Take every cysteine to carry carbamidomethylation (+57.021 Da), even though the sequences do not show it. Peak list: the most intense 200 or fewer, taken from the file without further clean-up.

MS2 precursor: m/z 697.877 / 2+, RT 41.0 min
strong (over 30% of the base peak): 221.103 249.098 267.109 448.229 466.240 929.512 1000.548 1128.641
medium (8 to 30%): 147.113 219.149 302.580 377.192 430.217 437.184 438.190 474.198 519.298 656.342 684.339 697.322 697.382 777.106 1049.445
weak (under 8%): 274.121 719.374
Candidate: EHKAPIAECLVK
Confidence in the match: firm
PTMs: only the fixed ones; Chemical formula: C61H103N17O18S; Monoisotopic mass: 1393.7388 Da; Cleavages seen: 6 of 11; Order taken from the database: E1-H2, P5-I6, A7-E8, C9-V11
Assigned peaks:
ion	m/z
y(1)	147.113
b(2)-18	249.098
b(2)	267.109
int(CL)	274.121
b(3)-18	377.192
b(8)-17(2+)	430.217
b(4)-18	448.229
b(4)	466.240
int(IAEC)	474.198
y(4)	519.298
int(PIAECL)	684.339
y(6)	719.374
y(8)	929.512
y(9)	1000.548
y(10)	1128.641

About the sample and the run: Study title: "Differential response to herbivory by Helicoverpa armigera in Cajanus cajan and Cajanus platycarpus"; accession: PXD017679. The biological source of the sample is Cajanus cajan. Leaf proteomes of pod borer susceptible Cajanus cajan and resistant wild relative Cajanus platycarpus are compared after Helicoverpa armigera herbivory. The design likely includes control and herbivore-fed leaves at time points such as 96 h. Protease: trypsin. Source instrument: Q Exactive HF.